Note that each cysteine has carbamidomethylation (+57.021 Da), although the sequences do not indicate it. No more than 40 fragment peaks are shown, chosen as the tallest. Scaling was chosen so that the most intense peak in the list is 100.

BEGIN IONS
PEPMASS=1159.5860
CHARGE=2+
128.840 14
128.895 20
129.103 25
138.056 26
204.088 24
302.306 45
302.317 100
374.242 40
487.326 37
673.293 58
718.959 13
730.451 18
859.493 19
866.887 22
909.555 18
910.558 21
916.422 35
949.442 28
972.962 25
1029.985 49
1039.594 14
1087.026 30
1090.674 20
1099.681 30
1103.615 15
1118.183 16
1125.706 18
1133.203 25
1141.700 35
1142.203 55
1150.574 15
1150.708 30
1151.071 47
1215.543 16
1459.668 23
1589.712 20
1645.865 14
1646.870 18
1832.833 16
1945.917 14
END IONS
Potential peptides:
#1 TREGNDLYHEMIESGVINLK - 90%
Modifications: none; Elemental formula: C99H160N28O34S; Cleavages seen: 9 of 19; Measured neutral mass: 2317.157 Da; Residues whose order the peaks leave open: T1-D6, L7-Y8, H9-E10, M11-I12, S14-G15, L19-K20
Fragment annotation:
129.103	y1-H2O
374.242	y3
487.326	y4
673.293	b6
730.451	y7
859.493	y8
866.887	b15²⁺
916.422	b16²⁺
949.442	b8
972.962	b17²⁺
1029.985	b18²⁺
1103.615	y10
1150.574	parent-H2O²⁺
1151.071	parent-NH3²⁺
1215.543	b10
1459.668	b12
1645.865	y14
1646.870	y14 M+1

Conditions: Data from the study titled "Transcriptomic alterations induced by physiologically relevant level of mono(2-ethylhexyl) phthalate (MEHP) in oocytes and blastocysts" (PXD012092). Organism of origin: Bos taurus. Experimental condition: material: in vitro matured oocytes (pool of 200). The proteins underwent trypsin digestion. Acquisition instrument: Q Exactive.